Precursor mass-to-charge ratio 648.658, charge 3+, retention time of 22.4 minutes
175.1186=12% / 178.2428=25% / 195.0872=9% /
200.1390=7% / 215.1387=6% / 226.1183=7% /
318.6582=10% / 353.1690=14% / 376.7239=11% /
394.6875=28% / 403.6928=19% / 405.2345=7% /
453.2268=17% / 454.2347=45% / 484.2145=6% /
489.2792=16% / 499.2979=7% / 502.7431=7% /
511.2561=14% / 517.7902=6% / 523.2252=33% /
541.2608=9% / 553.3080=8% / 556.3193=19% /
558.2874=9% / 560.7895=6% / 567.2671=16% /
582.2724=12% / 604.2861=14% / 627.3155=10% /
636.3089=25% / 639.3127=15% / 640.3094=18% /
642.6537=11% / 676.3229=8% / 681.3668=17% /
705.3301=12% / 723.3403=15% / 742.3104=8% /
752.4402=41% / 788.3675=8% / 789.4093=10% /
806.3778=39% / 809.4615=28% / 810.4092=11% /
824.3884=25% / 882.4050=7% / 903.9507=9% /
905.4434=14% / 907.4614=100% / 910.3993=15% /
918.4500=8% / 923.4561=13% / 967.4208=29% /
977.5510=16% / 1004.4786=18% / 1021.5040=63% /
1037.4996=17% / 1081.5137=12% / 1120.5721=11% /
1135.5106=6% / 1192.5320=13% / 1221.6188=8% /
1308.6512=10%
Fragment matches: y7 at 907.4614, y8 at 1021.5040, y7++ at 454.2347, b9-H2O at 806.3778, b6 at 523.2252, b9 at 824.3884, b7 at 636.3089, b9-H2O++ at 403.6928, y8-NH3 at 1004.4786, y5 at 681.3668, b10-H2O++ at 453.2268, b11 at 1037.4996, b8 at 723.3403, b8-H2O++ at 353.1690, y8++ at 511.2561, b10-H2O at 905.4434, b10 at 923.4561, y1 at 175.1186, b8-H2O at 705.3301, y6 at 810.4092, p-H2O+++ at 642.6537, y9 at 1120.5721, y11 at 1308.6512, b7++ at 318.6582, b2 at 195.0872, y17++ at 903.9507, y10 at 1221.6188, y4 at 553.3080, y8-NH3++ at 502.7431, y9++ at 560.7895
Peptide call: HGAGAEISTVNPEQYSKR (very high, 99%)
Mods: none | Elemental formula: C82H130N26O29 | Monoisotopic mass: 1942.9497 Da | Explained intensity: 57% | Bond coverage: 12 of 17 | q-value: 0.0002 | Measured neutral mass: 1942.952 Da | Stretches of unproven order: A3-E6, Y15-K17

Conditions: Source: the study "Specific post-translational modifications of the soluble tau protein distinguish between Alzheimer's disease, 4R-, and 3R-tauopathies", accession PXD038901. Sample from Homo sapiens. Sample details: material: post mortem brain cortex. Digestion: trypsin. Spectra from Orbitrap Fusion Lumos, fragmentation method HCD.